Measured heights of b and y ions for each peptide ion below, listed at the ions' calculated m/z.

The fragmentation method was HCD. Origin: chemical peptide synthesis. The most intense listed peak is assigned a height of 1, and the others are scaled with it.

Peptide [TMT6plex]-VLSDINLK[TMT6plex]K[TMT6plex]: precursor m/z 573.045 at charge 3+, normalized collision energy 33
1) [329.239, 0.26] b1
2) [367.270, 0.04] y2^2
3) [376.276, 0.13] y1
4) [423.812, 0.08] y3^2
5) [442.323, 0.09] b2
6) [480.834, 0.09] y4^2
7) [529.355, 0.03] b3
8) [537.376, 1.00] y5^2
9) [594.889, 0.05] y6^2
10) [638.405, 0.20] y7^2
11) [644.382, 0.48] b4
12) [671.429, 0.11] b8^2
13) [694.948, 0.37] y8^2
14) [733.534, 0.03] y2
15) [757.466, 0.04] b5
16) [846.618, 0.01] y3
17) [871.509, 0.03] b6
18) [960.661, 0.02] y4
19) [984.593, 0.02] b7

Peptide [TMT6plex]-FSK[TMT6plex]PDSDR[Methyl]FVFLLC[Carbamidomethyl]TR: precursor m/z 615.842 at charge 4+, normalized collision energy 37
1) [175.119, 0.40] y1
2) [276.167, 0.12] y2
3) [377.239, 0.11] b1
4) [405.221, 0.04] y6^2
5) [411.268, 0.32] b3^2
6) [436.197, 0.14] y3
7) [464.271, 0.10] b2
8) [469.266, 0.21] b8^3
9) [517.308, 1.00] b5^2
10) [549.281, 0.35] y4
11) [551.312, 0.15] b10^3
12) [560.824, 0.12] b6^2
13) [600.335, 0.28] b11^3
14) [613.347, 0.85] y9^2
15) [618.337, 0.81] b7^2
16) [638.029, 0.49] b12^3
17) [662.365, 0.31] y5
18) [675.724, 0.31] b13^3
19) [695.377, 0.20] y15^3
20) [714.377, 0.91] y11^2
21) [729.068, 0.07] b14^3
22) [762.750, 0.25] b15^3
23) [809.434, 0.59] y6
24) [820.417, 0.17] y13^2
25) [899.998, 0.09] b11^2
26) [908.502, 0.27] y7
27) [956.540, 0.09] b12^2
28) [1055.571, 0.20] y8

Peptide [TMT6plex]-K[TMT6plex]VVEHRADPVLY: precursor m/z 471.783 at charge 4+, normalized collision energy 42
1) [182.081, 0.32] y1
2) [294.218, 0.07] b1^2
3) [295.165, 0.05] y2
4) [343.752, 0.07] b2^2
5) [351.227, 0.02] b5^3
6) [393.286, 0.06] b3^2
7) [403.261, 0.08] b6^3
8) [426.940, 0.04] b7^3
9) [457.807, 0.19] b4^2
10) [465.282, 1.00] b8^3
11) [497.633, 0.19] b9^3
12) [526.337, 0.08] b5^2
13) [530.656, 0.03] b10^3
14) [587.428, 0.02] b1
15) [604.387, 0.02] b6^2
16) [639.906, 0.01] b7^2
17) [686.497, 0.01] b2
18) [697.419, 0.11] b8^2
19) [745.946, 0.02] b9^2
20) [914.608, 0.02] b4

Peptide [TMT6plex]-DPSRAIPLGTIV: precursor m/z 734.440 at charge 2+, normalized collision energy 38
1) [118.086, 0.02] y1
2) [231.170, 0.18] y2
3) [345.197, 1.00] b1
4) [389.239, 0.02] y4
5) [435.256, 0.17] b6^2
6) [442.250, 0.01] b2
7) [483.782, 0.13] b7^2
8) [529.282, 0.01] b3
9) [540.324, 0.18] b8^2
10) [568.835, 0.24] b9^2
11) [599.376, 0.19] y6
12) [619.359, 0.90] b10^2
13) [675.901, 0.39] b11^2
14) [756.420, 0.06] b5
15) [869.504, 0.15] b6
16) [939.599, 0.01] y9
17) [1026.631, 0.01] y10
18) [1079.641, 0.08] b8
19) [1123.683, 0.83] y11
20) [1136.662, 0.07] b9
21) [1237.710, 0.11] b10
22) [1350.794, 0.01] b11

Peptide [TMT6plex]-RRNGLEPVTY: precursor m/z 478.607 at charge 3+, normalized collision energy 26
1) [182.081, 0.30] y1
2) [283.129, 0.27] y2
3) [413.764, 0.01] b5^2
4) [478.285, 0.42] b6^2
5) [479.250, 0.19] y4
6) [526.812, 0.16] b7^2
7) [576.346, 1.00] b8^2
8) [626.870, 0.41] b9^2

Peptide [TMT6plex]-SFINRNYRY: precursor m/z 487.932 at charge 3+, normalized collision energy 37
1) [182.081, 0.08] y1
2) [317.202, 0.29] b1
3) [338.182, 0.09] y2
4) [386.198, 0.02] y5^2
5) [424.253, 0.15] b5^2
6) [464.271, 1.00] b2
7) [481.274, 0.22] b6^2
8) [499.762, 0.03] y7^2
9) [501.246, 0.13] y3
10) [562.806, 0.17] b7^2
11) [573.296, 0.14] y8^2
12) [577.355, 0.28] b3
13) [615.289, 0.22] y4
14) [691.398, 0.11] b4

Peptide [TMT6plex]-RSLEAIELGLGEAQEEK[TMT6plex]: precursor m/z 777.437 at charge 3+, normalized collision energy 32
1) [293.697, 0.01] b3^2
2) [358.219, 0.07] b4^2
3) [376.276, 0.35] y1
4) [381.713, 0.05] y4^2
5) [386.271, 0.02] b1
6) [393.737, 0.07] b5^2
7) [417.232, 0.04] y5^2
8) [450.279, 0.13] b6^2
9) [505.318, 0.42] y2
10) [510.264, 0.03] y7^2
11) [514.801, 0.65] b7^2
12) [566.806, 0.04] y8^2
13) [571.343, 0.37] b8^2
14) [595.317, 0.04] y9^2
15) [599.853, 1.00] b9^2
16) [634.361, 0.57] y3
17) [651.859, 0.04] y10^2
18) [656.395, 0.46] b10^2
19) [684.906, 0.39] b11^2
20) [715.430, 0.05] b4
21) [749.427, 0.83] b12^2
22) [762.419, 0.43] y4
23) [784.946, 0.36] b13^2
24) [786.467, 0.06] b5
25) [833.457, 0.40] y5
26) [848.975, 0.20] b14^2
27) [899.551, 0.07] b6
28) [913.497, 0.10] b15^2
29) [962.499, 0.10] y6
30) [978.018, 0.04] b16^2
31) [1019.521, 0.32] y7
32) [1028.594, 0.15] b7
33) [1132.605, 0.04] y8
34) [1141.678, 0.05] b8
35) [1189.626, 0.11] y9
36) [1198.699, 0.14] b9
37) [1302.710, 0.03] y10
38) [1311.783, 0.05] b10
39) [1368.805, 0.03] b11
40) [1431.753, 0.01] y11
41) [1497.847, 0.03] b12
42) [1568.885, 0.02] b13

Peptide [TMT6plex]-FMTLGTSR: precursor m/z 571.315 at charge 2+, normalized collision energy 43
1) [175.119, 1.00] y1
2) [262.151, 0.19] y2
3) [363.199, 0.06] y3
4) [377.239, 0.62] b1
5) [420.220, 0.16] y4
6) [508.279, 0.43] b2
7) [533.304, 0.12] y5
8) [609.327, 0.61] b3
9) [634.352, 0.12] y6
10) [722.411, 0.16] b4
11) [765.392, 0.18] y7
12) [779.432, 0.24] b5
13) [880.480, 0.04] b6

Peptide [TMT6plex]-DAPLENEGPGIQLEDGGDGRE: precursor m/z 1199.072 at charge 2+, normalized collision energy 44
1) [148.060, 0.02] y1
2) [304.162, 0.03] y2
3) [345.197, 1.00] b1
4) [361.183, 0.58] y3
5) [416.234, 0.35] b2
6) [476.210, 0.02] y4
7) [513.287, 0.15] b3
8) [533.231, 0.02] y5
9) [590.253, 0.38] y6
10) [626.371, 0.09] b4
11) [705.280, 0.05] y7
12) [755.414, 0.07] b5
13) [834.322, 0.01] y8
14) [869.457, 0.04] b6
15) [947.406, 0.02] y9
16) [998.499, 0.02] b7
17) [1055.521, 0.02] b8
18) [1209.595, 0.01] b10
19) [1342.623, 0.01] y13
20) [1399.645, 0.01] y14

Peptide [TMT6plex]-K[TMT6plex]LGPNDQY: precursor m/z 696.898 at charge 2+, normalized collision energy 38
1) [182.081, 0.01] y1
2) [310.140, 0.01] y2
3) [427.797, 0.01] b4^2
4) [484.818, 0.10] b5^2
5) [542.332, 1.00] b6^2
6) [587.428, 0.12] b1
7) [606.361, 0.15] b7^2
8) [636.262, 0.02] y5
9) [693.284, 0.01] y6
10) [700.512, 0.04] b2
11) [757.534, 0.05] b3
12) [806.368, 0.01] y7
13) [968.629, 0.02] b5
14) [1083.656, 0.03] b6